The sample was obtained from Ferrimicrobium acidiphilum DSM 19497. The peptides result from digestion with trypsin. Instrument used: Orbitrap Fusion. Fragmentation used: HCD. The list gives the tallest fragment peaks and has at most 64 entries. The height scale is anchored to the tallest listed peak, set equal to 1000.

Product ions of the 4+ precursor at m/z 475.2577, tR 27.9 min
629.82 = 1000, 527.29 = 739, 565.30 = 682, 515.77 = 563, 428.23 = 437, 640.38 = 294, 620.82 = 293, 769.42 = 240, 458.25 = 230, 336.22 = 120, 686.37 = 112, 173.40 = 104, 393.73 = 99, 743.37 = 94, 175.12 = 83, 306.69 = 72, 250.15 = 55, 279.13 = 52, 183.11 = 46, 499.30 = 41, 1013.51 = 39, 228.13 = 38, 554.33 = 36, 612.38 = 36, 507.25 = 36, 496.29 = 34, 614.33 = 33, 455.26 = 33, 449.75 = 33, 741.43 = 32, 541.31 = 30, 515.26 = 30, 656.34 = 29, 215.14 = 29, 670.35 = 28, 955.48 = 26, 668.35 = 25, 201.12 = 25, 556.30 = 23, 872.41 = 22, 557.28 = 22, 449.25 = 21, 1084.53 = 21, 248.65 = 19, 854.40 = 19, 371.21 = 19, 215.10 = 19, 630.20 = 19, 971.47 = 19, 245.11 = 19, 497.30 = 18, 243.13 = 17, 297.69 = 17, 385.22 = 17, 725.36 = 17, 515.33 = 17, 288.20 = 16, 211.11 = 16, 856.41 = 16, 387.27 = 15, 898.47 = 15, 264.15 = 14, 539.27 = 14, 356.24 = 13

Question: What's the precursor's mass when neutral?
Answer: 1897.002 Da; that is (m/z − 1.00728) times 4.

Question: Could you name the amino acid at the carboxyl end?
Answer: The residue is arginine (R).

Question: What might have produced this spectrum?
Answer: GRVDVLEVDEDRQVIR (0.99)

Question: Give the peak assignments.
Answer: 175.12 -> y1 +R; 288.20 -> y2 +I; 387.27 -> y3 +V; 515.33 -> y4 +Q; 336.22 -> y5++ +R; 393.73 -> y6++ +D; 458.25 -> y7++ +E; 515.77 -> y8++ +D; 565.30 -> y9++ +V; 629.82 -> y10++ +E; 686.37 -> y11++ +L; 614.33 -> y15+++; 428.23 -> b4; 527.29 -> b5 +V; 264.15 -> b5++; 640.38 -> b6 +L; 769.42 -> b7 +E; 385.22 -> b7++; 898.47 -> y7-NH3; 449.25 -> y7-H2O++; 1013.51 -> y8-NH3; 507.25 -> y8-NH3++; 620.82 -> y10-H2O++; 499.30 -> a5; 612.38 -> a6; 741.43 -> a7; 215.10 -> int. VD; 215.14 -> int. LE-CO; 228.13 -> int. QV; 243.13 -> int. LE

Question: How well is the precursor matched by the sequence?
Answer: With a calculated m/z of 475.2577, the error comes to 0.0 ppm.